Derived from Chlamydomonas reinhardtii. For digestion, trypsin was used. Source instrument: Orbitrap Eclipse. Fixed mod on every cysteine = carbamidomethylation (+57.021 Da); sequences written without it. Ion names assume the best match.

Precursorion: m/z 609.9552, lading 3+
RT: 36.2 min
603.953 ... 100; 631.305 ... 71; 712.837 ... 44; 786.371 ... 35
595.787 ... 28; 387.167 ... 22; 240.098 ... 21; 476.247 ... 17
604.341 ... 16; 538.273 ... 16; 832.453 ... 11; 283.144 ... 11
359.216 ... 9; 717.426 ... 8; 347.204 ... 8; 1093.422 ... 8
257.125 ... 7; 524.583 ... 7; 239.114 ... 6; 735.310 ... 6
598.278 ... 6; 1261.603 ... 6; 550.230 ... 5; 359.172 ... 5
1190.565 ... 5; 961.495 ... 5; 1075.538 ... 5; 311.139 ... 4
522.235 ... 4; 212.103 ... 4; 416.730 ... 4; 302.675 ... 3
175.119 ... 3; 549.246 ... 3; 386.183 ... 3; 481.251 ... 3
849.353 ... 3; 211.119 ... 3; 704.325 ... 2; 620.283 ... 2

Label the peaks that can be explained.
603.953 = precursor-H2O+++; 631.305 = y11++; 712.837 = y12++; 786.371 = y13++; 595.787 = y10++; 387.167 = b3-NH3+; 240.098 = b2-NH3+; 476.247 = y4+; 604.341 = y5+; 538.273 = y9++; 832.453 = y7+; 283.144 = FY-CO internal; 359.216 = y6++; 717.426 = y6+; 347.204 = y3+; 1093.422 = b9-H2O+; 257.125 = b2+; 524.583 = y13+++; 239.114 = b2-H2O+; 735.310 = b6-H2O+; 1261.603 = y11+; 550.230 = b4-NH3+; 1190.565 = y10+; 961.495 = y8+; 1075.538 = y9+; 311.139 = FY internal; 416.730 = y7++; 302.675 = y5++; 175.119 = y1+; 549.246 = b4-H2O+; 386.183 = b3-H2O+; 481.251 = y8++; 849.353 = b7-H2O+; 704.325 = y12-NH3++; 620.283 = b5-H2O+

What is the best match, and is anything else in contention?
QQFYADNEDIKEATR (confidence 99%)